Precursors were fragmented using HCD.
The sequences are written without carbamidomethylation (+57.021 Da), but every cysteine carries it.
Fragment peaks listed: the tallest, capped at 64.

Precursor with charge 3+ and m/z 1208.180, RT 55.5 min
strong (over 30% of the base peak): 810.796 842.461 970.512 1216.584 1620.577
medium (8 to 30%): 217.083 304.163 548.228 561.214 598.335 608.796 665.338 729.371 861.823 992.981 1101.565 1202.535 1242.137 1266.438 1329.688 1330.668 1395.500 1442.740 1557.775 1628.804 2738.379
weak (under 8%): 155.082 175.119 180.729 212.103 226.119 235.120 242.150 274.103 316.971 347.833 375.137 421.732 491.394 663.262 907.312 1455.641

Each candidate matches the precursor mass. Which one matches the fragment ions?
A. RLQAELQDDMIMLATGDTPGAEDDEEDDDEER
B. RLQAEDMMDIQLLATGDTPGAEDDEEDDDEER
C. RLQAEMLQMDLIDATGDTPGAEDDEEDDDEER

Option C.

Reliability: 90%
Assignments: 155.082 [internal PG]; 175.119 [y1]; 217.083 [internal DT]; 226.119 [internal PGA]; 242.150 [internal LQ]; 274.103 [internal TGD]; 304.163 [y2]; 375.137 [internal QMD]; 421.732 [b7++]; 548.228 [y4]; 598.335 [b5]; 608.796 [b10++]; 663.262 [y5]; 665.338 [b11++]; 729.371 [b6]; 810.796 [y14++]; 842.461 [b7]; 907.312 [y7]; 970.512 [b8]; 992.981 [b18-H2O++]; 1101.565 [b9]; 1216.584 [b10]; 1266.438 [y10]; 1329.688 [b11]; 1442.740 [b12]; 1557.775 [b13]; 1620.577 [y14]; 1628.804 [b14]